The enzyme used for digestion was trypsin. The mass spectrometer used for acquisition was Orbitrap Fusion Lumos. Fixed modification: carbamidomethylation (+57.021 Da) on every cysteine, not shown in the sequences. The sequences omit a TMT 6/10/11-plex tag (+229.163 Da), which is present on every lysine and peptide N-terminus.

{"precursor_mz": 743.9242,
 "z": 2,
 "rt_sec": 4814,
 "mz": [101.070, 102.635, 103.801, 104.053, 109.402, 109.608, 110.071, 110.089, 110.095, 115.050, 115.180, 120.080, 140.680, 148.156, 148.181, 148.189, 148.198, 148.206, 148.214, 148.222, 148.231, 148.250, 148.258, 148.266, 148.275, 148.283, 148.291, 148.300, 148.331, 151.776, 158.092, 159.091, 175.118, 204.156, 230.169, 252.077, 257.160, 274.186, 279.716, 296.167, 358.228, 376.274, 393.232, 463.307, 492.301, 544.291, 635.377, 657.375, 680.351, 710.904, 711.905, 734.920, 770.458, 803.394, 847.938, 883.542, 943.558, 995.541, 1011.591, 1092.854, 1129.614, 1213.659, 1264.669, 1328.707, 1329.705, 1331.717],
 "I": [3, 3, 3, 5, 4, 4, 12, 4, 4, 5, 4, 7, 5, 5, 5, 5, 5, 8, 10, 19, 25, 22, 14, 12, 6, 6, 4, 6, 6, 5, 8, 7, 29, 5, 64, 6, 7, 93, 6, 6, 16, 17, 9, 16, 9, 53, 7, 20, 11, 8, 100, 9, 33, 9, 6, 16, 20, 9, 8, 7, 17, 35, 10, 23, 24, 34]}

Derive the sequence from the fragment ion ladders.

The precursor has m/z 743.9242 and charge 2+, which gives a neutral mass of 1485.834 Da.

y series, read from the C-terminus, starting from water plus a proton (19.018):
y1 175.118: +156.100 = R
y2 274.186: +99.068 = V
y 943.558: +669.372 = a gap (residues unknown)
y 1129.614: +186.056 = a gap, perhaps A + D, or E + G
The last y ion falls 357.23 short of MH+, which corresponds to Q with the terminal +229.16

Reading the b ions from the N-terminus, with a proton (1.007) as the start:
b1 358.228: +357.221 = Q with the terminal +229.16
b 544.291: +186.063 = a gap, perhaps W, or A + D, or E + G
b 657.375: +113.084 = L/I
b 770.458: +113.083 = L/I
b 883.542: +113.084 = L/I
b 1011.591: +128.049 = Q
b 1213.659: +202.068 = a gap, perhaps A + M, or D + S
Mass difference, last b ion to MH+ minus H2O: 255.17 = a gap, perhaps R + V

From these steps alone: Q[gap 186.063]LLLQ[gap 202.068]VR. Read L as L or I.

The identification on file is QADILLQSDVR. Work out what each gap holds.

- AD: calculated 186.064, observed 186.063
- SD: calculated 202.059, observed 202.068
Total: 1485.835 Da calculated, 1485.834 Da from the precursor.

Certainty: very strong
Fragment matches: 274.186 -> y_2, 230.169 -> intact tag, 544.291 -> b_3, 1213.659 -> b_9, 770.458 -> b_5, 175.118 -> y_1, 943.558 -> y_8, 657.375 -> b_4, 1129.614 -> y_10, 358.228 -> b_1, 883.542 -> b_6, 734.920 -> parent-18^2, 158.092 -> y_1-17, 1011.591 -> b_7, 257.160 -> y_2-17, 101.070 -> imm. Q